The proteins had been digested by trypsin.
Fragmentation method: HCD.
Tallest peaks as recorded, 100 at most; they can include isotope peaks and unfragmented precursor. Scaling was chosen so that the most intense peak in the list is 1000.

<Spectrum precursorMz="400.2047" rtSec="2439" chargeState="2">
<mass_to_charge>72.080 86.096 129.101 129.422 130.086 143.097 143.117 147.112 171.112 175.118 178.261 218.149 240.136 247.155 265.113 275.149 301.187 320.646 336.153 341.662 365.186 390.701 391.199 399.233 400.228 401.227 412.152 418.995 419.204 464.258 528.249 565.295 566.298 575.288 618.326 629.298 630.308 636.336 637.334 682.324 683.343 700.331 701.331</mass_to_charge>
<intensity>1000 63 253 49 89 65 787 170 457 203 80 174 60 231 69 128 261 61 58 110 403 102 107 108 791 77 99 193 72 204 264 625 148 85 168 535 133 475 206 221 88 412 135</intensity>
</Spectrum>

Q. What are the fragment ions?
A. imm. V at 72.080 | y1-H2O at 129.101 | y1-NH3 at 130.086 | a2 at 143.117 | y1 at 147.112 | b2 at 171.112 | y2 at 218.149 | y3-CH4SO at 301.187 | int ATY at 336.153 | y6-H2O++ at 341.662 | y3 at 365.186 | p-H2O++ at 391.199 | int TYM[Oxidation] at 412.152 | y4 at 528.249 | y5-CH4SO at 565.295 | y5-CH4SO iso1 at 566.298 | y5 at 629.298 | y6-CH4SO at 636.336 | y6-CH4SO iso1 at 637.334 | y6-H2O at 682.324 | y6 at 700.331 | y6 iso1 at 701.331

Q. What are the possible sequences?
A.
  VATYM[Oxidation]AK (99%)

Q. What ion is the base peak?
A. m/z 72.080 = imm. V; the immonium ion of valine.

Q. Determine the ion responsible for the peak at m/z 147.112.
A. m/z 147.112 corresponds to y1, i.e. the last residue (K), charge 1+.